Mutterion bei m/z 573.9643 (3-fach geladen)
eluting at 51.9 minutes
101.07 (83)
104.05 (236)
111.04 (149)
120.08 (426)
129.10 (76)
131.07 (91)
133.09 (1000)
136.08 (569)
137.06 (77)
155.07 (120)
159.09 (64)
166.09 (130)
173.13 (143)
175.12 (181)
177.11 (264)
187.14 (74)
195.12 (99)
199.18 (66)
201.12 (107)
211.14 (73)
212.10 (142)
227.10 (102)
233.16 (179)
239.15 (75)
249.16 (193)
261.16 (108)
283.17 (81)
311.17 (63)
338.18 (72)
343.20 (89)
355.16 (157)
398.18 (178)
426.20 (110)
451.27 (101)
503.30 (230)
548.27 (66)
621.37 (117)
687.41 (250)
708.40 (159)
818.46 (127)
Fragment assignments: immonium F (120.08) | y6 (687.41) | immonium M (104.05) | y4 (503.30) | y1 (175.12) | a2 (233.16) | internal PEQ (355.16) | y7 (818.46) | b2 (261.16) | immonium Q (101.07) | b5 (548.27)
Assignment: LFEGTPEQMLASLQR (90%)
PTMs: none | Formula: C75H122N20O24S | Calculated mass: 1718.8662 Da | Cleavages seen: 6 of 14 | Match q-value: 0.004 | Stretches of unproven order: L1-F2, E3-T5, P6-Q8, L10-A11, S12-Q14

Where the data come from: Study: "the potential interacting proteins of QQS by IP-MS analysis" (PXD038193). Organism(s): Arabidopsis thaliana. Experimental condition: material: anthers; time: flower stage 12-15; genotype: QQS overexpression (35S:QQS-Flag); extract: anti-FLAG immunoprecipitation. Proteins were digested with trypsin. Spectra were recorded on LTQ using HCD fragmentation.